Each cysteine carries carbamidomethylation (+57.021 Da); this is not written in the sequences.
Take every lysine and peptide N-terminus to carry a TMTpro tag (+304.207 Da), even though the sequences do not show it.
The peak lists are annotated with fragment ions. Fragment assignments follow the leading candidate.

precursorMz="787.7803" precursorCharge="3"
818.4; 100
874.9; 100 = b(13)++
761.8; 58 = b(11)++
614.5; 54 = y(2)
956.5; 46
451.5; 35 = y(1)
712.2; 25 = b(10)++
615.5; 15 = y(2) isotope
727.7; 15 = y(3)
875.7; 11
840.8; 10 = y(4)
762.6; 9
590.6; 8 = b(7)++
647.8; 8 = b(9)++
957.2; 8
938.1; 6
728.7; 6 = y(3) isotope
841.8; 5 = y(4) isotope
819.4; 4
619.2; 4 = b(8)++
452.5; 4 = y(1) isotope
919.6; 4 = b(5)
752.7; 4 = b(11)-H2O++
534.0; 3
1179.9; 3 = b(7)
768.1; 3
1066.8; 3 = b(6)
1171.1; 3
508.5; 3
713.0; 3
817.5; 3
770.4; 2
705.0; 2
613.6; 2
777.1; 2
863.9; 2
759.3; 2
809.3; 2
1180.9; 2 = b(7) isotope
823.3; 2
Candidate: EDLQEFLGGEVLLYK (confidence 0.99)
Mods: only the fixed ones | Chemical formula: C97[13C]14H175N19[15N]4O32 | Cleavages seen: 10 of 14 | From protein: Unconventional myosin-XIX (MYO19, Q96H55)

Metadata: Organism: Homo sapiens. Recorded for this sample: strain: Ramos; material: cells. The proteins had been digested by trypsin. Fragmentation = CID. The fragment scans are low resolution (about ±0.5 m/z).